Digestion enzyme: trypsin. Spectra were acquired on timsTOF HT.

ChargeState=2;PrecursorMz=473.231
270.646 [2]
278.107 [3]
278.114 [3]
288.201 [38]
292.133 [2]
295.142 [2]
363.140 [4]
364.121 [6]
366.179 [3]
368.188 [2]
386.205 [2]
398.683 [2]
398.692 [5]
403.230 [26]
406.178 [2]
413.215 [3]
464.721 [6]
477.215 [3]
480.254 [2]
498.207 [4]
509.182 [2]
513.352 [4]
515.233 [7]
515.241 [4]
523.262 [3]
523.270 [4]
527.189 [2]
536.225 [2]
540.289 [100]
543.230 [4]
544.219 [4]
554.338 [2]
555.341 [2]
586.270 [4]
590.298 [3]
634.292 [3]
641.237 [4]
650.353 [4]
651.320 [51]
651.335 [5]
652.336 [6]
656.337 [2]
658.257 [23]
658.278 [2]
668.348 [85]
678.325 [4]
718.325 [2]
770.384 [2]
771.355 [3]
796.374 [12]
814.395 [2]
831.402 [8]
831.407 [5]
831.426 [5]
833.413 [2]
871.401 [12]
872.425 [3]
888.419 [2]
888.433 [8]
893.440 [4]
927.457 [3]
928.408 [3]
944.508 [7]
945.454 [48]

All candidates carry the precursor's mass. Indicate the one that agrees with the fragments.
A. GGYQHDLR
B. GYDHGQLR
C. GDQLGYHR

Answer: A
Matched b and y ions by option: 11 for A, 4 for B and 3 for C.

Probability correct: 0.99
Matched peaks: 288.201 = y2, 403.230 = y3, 540.289 = y4, 270.646 = y4++, 668.348 = y5, 831.407 = y6, 888.433 = y7, 278.114 = b3, 406.178 = b4, 543.230 = b5, 658.257 = b6, 386.205 = y3-NH3, 523.262 = y4-NH3, 651.320 = y5-NH3, 814.395 = y6-NH3, 871.401 = y7-NH3, 641.237 = b6-NH3, 515.233 = a5, 464.721 = precursor-NH3++, 945.454 = precursor, 366.179 = internal-HDL, 544.219 = internal-YQHD